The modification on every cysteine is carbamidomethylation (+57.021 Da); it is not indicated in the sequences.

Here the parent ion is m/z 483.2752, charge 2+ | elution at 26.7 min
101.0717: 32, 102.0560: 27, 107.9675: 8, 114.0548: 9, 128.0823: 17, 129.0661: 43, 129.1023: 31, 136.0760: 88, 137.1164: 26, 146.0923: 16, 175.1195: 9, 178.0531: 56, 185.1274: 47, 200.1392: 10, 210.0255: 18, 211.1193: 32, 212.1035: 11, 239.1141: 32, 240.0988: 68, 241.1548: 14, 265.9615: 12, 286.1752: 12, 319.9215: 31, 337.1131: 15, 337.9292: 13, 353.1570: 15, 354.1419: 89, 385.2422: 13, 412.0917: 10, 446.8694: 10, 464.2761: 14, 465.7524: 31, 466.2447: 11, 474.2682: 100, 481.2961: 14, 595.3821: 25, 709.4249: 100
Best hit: QQNLPVTR(+10) (0.99)
PTMs: a heavy SILAC label on R8
Chemical formula: C34[13C]6H70N10[15N]4O13
Calculated monoisotopic mass: 964.5329 Da
Intensity explained: 49%
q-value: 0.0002
Protein match: Sec1 family domain-containing protein 1 (SCFD1, Q8WVM8)
Residues: 542-549
Labelled peaks: y1+ = 185.1274, y2+ = 286.1752, y3+ = 385.2422, y5+ = 595.3821, y6+ = 709.4249, b2-H2O+ = 239.1141, b2-NH3+ = 240.0988, b3-H2O+ = 353.1570, b3-NH3+ = 354.1419, b4-H2O+ = 466.2447, a1+ = 101.0717, precursor-H2O++ = 474.2682

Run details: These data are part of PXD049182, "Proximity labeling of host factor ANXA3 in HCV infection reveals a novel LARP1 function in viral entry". The sample: organism: Homo sapiens; hepatitis C virus; strain: Huh7.5; material: cell lysate streptavidin pull-down; extract: biotinylated proteins, streptavidin enrichment, in-gel trypsin digest. Digestion of the proteins employed trypsin. Acquired on Q Exactive with HCD.